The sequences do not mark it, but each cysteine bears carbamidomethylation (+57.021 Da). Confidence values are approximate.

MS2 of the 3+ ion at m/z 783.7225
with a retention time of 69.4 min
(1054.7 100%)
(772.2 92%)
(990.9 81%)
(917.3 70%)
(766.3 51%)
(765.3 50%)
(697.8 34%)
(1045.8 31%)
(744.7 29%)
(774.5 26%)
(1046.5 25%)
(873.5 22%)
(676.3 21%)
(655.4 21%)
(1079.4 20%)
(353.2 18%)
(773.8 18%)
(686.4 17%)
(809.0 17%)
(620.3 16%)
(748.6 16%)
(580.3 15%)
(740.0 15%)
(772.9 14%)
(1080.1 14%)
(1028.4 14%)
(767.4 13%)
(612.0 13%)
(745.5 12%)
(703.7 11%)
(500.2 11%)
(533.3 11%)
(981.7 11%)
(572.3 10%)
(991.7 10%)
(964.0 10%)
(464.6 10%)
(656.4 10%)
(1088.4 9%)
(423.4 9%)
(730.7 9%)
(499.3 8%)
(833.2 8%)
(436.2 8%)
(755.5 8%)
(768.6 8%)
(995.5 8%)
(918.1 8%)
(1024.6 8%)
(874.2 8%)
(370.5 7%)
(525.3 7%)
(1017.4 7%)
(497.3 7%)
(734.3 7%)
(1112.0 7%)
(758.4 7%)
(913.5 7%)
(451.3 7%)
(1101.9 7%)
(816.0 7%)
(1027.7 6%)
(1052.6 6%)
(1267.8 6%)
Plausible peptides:
* QIQFSEEHWVHESGRPVQR 0.99
Modifications: none
Chemical formula: C103H153N33O31
Calculated monoisotopic mass: 2348.1410 Da
Precursor mass error: +2.0 ppm
Bonds covered: 11 of 18
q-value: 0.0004
Stretches of unproven order: Q1-I2, W9-V10, H11-G14, P16-Q18
Peak assignments: 499.3 y4+, 655.4 y5+, 533.3 y9++, 676.3 y11++, 744.7 y12++, 809.0 y13++, 873.5 y14++, 917.3 y15++, 990.9 y16++, 1054.7 y17++, 1088.4 b18++, 353.2 b3-NH3+, 500.2 b4-NH3+ or b8++, 656.4 y5+ isotope

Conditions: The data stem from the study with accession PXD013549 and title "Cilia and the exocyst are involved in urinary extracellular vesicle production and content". Species: Canis lupus familiaris. Recorded for this sample: strain: MDCK; material: extracellular vesicles from conditioned medium; medium: MEM with 5% exosome-depleted FBS; extract: ultracentrifugation pellet, tryptic digest. Enzyme: trypsin. The spectra were recorded on LTQ Orbitrap Elite. Fragment tolerance: 0.5 m/z.